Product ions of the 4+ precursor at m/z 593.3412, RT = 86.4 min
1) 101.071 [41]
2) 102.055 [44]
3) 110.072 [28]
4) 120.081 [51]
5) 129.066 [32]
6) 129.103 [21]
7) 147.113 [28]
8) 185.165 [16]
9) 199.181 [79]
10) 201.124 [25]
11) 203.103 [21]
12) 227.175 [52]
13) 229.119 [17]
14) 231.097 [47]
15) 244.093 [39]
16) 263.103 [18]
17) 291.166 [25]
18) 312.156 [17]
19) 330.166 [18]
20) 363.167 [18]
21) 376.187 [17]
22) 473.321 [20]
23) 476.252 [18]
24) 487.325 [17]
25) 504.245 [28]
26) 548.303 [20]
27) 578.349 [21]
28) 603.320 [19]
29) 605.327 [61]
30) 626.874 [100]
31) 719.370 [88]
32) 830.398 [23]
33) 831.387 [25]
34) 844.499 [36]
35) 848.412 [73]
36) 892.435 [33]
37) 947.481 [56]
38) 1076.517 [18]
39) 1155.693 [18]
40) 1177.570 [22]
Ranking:
- LLIQVGHEPMPPTLGTNVLGRK (confidence 0.90)
Chemical formula: C106H180N30O29S
Precursor mass error: +4.4 ppm
Intensity explained: 36%
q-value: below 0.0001
From protein: Mitochondrial carrier homolog 1 (Mtch1, Q791T5)
Residues: 104-125
Species: Mus musculus
Neutral mass: 2369.336 Da
Order taken from the database: I3-M10, P12-L14, G15-V18, L19-R21
Fragment assignments: 626.874 = y(12) 2+, 199.181 = a(2), 227.175 = b(2), 102.055 = imm E, 101.071 = imm Q, 844.499 = y(8), 147.113 = y(1), 110.072 = imm H, 129.103 = y(1)-H2O, 578.349 = y(11) 2+, 473.321 = y(4), 1155.693 = y(11)
Likely co-fragmented peptide: GADFLVTEVENGGSLGSK, 3+, precursor 593.97. Ions: 129.066 = b(2), 244.093 = b(3), 291.166 = y(3), 504.245 = b(5), 548.303 = y(6), 605.327 = y(7), 719.370 = y(8), 848.412 = y(9), 947.481 = y(10), 1076.517 = y(11), 1177.570 = y(12)

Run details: The sample was obtained from Mus musculus. Sample details: strain: C57BL/10J; extract: SDS lysate, MED FASP LysC and trypsin digest. Proteolysis was carried out with trypsin. The instrument in this experiment was Q Exactive HF; ions were fragmented by HCD.